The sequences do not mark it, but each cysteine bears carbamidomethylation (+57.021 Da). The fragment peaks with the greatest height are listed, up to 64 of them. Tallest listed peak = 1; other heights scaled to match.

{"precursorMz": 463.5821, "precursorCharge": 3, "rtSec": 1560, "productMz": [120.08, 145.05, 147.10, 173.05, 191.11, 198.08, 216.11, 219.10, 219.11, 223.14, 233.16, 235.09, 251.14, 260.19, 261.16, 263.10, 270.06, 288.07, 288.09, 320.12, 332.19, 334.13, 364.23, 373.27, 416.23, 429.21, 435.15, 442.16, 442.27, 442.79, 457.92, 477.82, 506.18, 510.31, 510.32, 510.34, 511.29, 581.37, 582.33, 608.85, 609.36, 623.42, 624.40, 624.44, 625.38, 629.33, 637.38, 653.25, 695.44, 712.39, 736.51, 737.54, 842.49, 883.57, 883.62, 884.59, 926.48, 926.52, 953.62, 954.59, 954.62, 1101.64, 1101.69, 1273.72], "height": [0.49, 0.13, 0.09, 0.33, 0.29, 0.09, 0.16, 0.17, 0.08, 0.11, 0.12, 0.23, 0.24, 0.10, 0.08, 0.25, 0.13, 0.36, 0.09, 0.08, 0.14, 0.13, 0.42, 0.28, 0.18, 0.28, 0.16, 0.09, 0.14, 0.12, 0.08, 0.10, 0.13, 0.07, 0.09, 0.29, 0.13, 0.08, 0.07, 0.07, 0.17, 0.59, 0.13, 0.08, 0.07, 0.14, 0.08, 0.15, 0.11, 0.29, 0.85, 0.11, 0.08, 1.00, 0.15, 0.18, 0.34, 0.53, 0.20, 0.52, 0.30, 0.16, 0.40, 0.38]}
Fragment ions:
288.09	b3
320.12	internal-GDF
332.19	internal-AFL
373.27	y3
435.15	b4
457.92	p-NH3+++
477.82	y8++
506.18	b5
510.34	y4
608.85	y10++
623.42	y5
637.38	y11++
653.25	b6
736.51	y6
883.57	y7
954.62	y8
1101.69	y9
1273.72	y11
Candidates: {"N[+0.9840]GDFAFLLHIIK": "98%"}
Matched intensity: 38%; Bonds covered: 9 of 11; Measured neutral mass: 1387.724 Da; Order not fixed by the main ion series: I10-K12

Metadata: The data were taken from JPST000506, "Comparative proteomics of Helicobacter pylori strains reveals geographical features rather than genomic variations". The proteins had been digested by trypsin.